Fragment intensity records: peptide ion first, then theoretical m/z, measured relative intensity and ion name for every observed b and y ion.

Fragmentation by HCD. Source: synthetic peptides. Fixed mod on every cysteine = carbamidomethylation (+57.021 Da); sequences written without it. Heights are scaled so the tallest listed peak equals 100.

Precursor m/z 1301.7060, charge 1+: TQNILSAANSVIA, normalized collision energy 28
230.114	26	b2
344.156	58	b3
457.241	100	b4
570.325	71	b5
657.357	33	b6
728.394	54	b7
799.431	62	b8
845.473	7	y9
913.474	29	b9
1000.506	52	b10
1099.574	34	b11

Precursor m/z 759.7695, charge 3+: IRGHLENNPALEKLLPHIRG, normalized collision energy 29
467.746	64	b8(2+)
516.273	33	b9(2+)
551.791	44	b10(2+)
579.336	100	y5
608.333	23	b11(2+)
672.411	15	y12(2+)
672.855	36	b12(2+)
692.420	46	y6
706.399	10	b6
736.902	23	b13(2+)
793.444	49	b14(2+)
805.504	51	y7
820.442	10	b7
849.986	26	b15(2+)
933.599	23	y8
934.485	31	b8
1062.642	38	y9
1175.726	28	y10
1215.659	15	b11

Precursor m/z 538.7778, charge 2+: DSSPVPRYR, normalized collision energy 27
175.119	5	y1
394.232	9	y6(2+)
437.748	5	y7(2+)
481.264	100	y8(2+)